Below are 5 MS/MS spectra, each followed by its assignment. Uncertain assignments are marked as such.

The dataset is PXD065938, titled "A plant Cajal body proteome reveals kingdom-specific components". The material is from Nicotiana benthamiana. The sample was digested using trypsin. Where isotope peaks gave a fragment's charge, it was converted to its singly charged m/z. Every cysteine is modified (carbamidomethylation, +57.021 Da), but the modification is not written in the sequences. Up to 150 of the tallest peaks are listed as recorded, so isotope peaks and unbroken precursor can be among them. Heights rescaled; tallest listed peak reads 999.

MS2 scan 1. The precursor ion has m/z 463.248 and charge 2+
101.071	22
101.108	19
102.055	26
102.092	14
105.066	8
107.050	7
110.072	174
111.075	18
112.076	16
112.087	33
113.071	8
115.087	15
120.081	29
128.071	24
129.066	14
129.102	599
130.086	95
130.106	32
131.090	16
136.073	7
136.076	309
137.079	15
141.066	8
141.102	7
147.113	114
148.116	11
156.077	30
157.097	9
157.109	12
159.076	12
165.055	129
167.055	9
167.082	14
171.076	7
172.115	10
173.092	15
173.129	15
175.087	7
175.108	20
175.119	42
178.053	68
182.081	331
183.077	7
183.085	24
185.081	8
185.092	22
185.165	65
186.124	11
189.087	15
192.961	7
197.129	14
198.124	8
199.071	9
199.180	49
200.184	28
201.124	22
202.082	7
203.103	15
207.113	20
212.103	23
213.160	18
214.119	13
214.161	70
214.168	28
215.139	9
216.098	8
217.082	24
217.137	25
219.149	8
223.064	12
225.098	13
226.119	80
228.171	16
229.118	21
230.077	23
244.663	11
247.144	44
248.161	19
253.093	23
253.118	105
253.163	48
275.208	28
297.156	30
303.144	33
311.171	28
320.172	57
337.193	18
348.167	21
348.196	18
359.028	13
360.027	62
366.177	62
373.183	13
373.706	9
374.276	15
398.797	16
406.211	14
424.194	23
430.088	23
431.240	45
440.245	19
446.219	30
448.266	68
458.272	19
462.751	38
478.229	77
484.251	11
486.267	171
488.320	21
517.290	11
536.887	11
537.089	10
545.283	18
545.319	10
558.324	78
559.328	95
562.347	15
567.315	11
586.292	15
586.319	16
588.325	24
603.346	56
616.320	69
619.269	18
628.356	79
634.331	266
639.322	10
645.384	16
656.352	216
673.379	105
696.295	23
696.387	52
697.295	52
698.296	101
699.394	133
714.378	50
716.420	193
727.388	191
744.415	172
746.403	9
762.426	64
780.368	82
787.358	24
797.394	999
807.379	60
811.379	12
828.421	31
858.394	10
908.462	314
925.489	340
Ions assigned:
101.071 imm. Q
101.108 a1
112.087 imm. R-NH3
136.076 imm. Y
137.079 imm. Y isotope
182.081 y1
183.085 y1 isotope
253.118 y2
297.156 internal PQA
337.193 b5++
431.240 b3-NH3
448.266 b3
478.229 y4
545.283 internal YRPQ
545.319 b4
634.331 y5
645.384 a5
656.352 b5-NH3
673.379 b5
716.420 a6
727.388 b6-NH3
744.415 b6
780.368 y6-NH3
797.394 y6
925.489 prec
Peptide: KYRPQAY
Confidence: 0.98
Formula: C43H64N12O11
Calculated monoisotopic mass: 924.4818 Da
Termini: one end was not made by the enzyme
Order taken from the database: none

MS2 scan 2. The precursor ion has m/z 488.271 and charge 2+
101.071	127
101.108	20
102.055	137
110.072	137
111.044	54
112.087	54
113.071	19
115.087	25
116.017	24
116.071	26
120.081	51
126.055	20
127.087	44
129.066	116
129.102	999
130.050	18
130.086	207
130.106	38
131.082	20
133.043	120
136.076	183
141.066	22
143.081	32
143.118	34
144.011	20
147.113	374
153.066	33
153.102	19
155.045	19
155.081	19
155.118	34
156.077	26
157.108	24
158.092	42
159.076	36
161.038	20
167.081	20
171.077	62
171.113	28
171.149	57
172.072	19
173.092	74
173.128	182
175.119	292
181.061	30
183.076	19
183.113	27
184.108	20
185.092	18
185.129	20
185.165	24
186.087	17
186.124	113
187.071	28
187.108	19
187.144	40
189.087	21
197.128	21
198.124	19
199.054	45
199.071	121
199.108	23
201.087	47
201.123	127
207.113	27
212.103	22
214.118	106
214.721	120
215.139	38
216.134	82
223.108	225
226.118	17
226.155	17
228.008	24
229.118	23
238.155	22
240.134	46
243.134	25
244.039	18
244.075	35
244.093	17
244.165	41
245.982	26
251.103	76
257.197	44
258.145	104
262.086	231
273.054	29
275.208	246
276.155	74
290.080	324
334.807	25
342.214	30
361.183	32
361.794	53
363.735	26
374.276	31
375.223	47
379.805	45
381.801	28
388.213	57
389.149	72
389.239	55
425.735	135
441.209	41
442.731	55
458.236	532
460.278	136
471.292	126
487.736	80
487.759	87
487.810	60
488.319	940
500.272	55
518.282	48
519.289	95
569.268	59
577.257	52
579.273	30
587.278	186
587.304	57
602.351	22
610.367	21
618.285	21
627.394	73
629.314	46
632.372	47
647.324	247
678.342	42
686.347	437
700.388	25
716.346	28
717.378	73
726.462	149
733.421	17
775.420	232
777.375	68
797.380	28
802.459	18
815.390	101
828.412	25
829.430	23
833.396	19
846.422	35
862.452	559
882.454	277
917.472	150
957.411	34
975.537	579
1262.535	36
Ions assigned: none
Peptide: unidentified

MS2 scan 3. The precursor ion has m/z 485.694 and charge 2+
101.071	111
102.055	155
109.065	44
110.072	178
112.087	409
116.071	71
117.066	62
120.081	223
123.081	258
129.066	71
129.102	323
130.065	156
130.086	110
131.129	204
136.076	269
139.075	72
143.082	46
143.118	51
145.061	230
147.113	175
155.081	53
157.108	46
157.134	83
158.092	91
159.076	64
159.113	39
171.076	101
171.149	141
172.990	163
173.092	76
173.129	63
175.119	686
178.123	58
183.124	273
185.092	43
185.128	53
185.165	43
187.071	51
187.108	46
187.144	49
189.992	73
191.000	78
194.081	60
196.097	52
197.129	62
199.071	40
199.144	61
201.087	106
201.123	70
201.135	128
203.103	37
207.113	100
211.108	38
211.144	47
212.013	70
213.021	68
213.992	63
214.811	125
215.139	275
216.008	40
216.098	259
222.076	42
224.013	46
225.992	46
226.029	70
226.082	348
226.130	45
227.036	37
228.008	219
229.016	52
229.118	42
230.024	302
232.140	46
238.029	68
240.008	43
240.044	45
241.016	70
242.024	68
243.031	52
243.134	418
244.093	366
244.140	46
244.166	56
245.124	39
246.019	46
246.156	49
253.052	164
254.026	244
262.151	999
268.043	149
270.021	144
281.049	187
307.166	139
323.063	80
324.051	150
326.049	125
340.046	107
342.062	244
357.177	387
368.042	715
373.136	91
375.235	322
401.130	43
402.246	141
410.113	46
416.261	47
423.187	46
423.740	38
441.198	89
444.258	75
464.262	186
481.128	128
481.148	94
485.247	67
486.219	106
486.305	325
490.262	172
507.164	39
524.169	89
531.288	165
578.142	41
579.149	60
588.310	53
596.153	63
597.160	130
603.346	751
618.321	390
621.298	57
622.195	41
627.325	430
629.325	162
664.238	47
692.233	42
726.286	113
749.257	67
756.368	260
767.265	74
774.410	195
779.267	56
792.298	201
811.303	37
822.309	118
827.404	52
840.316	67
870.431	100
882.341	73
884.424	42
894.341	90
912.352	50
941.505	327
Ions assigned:
101.071 imm. Q
112.087 imm. R-NH3
157.108 y1-H2O
158.092 y1-NH3
175.119 y1
244.140 y2-H2O
245.124 y2-NH3
262.151 y2
340.046 a3
357.177 internal QLD
368.042 b3
375.235 y3
481.128 b4
490.262 y4
578.142 b5-H2O
596.153 b5
603.346 y5
Peptide: DAQLDLSR with an iron(III) ion in place of three protons (+52.911 Da) (unlocalised)
Confidence: 0.90

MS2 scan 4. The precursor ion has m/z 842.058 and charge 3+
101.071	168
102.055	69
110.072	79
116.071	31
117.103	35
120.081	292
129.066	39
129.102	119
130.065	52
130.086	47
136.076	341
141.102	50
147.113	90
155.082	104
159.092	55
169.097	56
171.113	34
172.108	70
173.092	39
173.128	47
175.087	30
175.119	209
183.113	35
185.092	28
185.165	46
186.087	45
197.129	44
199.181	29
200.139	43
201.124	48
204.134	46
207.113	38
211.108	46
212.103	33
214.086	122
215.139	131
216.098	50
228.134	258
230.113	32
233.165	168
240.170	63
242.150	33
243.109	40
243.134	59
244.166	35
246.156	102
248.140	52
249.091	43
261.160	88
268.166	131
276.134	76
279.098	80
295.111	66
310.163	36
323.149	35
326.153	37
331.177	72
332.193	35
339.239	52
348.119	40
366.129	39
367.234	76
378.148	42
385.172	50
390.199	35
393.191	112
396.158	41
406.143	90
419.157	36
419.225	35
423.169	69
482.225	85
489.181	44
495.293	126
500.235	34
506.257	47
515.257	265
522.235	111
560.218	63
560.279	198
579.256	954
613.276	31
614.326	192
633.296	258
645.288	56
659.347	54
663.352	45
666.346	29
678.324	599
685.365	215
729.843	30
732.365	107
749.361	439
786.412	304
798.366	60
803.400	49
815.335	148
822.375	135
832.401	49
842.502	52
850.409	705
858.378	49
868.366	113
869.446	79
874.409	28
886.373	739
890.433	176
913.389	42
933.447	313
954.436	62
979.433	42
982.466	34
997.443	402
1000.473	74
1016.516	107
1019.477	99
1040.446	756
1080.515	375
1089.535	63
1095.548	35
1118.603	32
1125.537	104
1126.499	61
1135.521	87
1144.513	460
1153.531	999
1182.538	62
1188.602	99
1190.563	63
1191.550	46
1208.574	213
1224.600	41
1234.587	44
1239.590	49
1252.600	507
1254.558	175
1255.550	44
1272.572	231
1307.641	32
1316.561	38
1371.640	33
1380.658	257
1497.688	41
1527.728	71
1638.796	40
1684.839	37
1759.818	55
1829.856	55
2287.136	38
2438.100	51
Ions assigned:
101.071 imm. Q
102.055 imm. E
110.072 imm. H
120.081 imm. F
175.119 y1
200.139 a2
211.108 b2-NH3
228.134 b2
246.156 y2
268.166 internal PGL
367.234 internal PGLV
495.293 internal PGLVQ
613.276 b5
815.335 b7
822.375 b8-CH4SO
858.378 a8
868.366 b8-H2O
886.373 b8
979.433 y9-H2O
997.443 y9
1040.446 b10
1089.535 b11-CH4SO
1125.537 a11
1126.499 y10-H2O
1135.521 b11-H2O
1144.513 y10
1153.531 b11
1188.602 b12-CH4SO
1224.600 a12
1234.587 b12-H2O
1252.600 b12
1254.558 y11-H2O
1272.572 y11
1371.640 y12
1380.658 b13
1527.728 b14
1638.796 y15
1759.818 b16
Peptide: LNHTM(ox)SDAPGLVQFMTAVGEM(diox)AR
Confidence: 0.65
Could also be: LNHTM(ox)SDAPGLVQFM(diox)TAVGEMAR (0.20)

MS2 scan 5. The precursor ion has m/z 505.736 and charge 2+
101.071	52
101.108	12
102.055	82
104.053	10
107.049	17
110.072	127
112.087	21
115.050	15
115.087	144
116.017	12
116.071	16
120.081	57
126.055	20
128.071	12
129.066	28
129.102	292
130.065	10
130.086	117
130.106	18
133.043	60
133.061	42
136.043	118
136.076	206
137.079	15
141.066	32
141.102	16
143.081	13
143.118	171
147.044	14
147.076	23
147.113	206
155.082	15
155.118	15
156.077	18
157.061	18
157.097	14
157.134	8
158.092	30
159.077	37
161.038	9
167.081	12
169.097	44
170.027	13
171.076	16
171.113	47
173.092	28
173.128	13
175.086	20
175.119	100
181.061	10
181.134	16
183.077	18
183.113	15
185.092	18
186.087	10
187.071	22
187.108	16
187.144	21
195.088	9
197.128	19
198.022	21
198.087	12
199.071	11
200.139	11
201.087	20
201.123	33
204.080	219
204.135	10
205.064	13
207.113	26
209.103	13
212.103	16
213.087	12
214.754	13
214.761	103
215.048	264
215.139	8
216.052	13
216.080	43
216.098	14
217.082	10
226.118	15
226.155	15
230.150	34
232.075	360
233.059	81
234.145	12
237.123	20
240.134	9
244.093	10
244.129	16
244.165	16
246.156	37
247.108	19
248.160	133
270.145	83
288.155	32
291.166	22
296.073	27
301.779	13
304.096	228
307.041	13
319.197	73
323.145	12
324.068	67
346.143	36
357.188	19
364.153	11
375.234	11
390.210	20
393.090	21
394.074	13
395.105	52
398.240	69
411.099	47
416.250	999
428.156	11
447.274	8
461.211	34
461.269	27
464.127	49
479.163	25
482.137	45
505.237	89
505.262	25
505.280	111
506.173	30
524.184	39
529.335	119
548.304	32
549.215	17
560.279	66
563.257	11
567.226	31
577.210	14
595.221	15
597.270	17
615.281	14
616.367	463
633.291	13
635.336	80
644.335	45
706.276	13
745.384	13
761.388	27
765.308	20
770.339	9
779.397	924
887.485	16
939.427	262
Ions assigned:
101.108 imm. K
104.053 imm. M
129.102 y1-H2O
130.086 y1-NH3
130.106 y1-H2O isotope
133.043 imm. C(cam)
141.102 internal PA-CO
147.113 y1
155.082 internal AT-H2O
169.097 internal PA
173.092 internal AT
173.128 internal SL-CO
183.113 internal SL-H2O
201.123 internal SL
204.080 a2
230.150 y2-H2O
232.075 b2
248.160 y2
270.145 internal PAT
296.073 internal CM(diox)-CO
319.197 y3
324.068 internal CM(diox)
346.143 internal M(diox)SL-H2O
364.153 internal M(diox)SL
393.090 internal CM(diox)S-H2O
395.105 b3
398.240 y4-H2O
411.099 internal CM(diox)S
416.250 y4
461.211 y8-H2O++
464.127 b4-H2O
482.137 b4
524.184 internal CM(diox)SL
529.335 y5
567.226 a5
577.210 b5-H2O
595.221 b5
616.367 y6
761.388 y7-H2O
779.397 y7
939.427 y8
Peptide: ACM(diox)SLPATK
Confidence: 0.90
Formula: C40H71N11O15S2
Calculated monoisotopic mass: 1009.4573 Da
Order taken from the database: none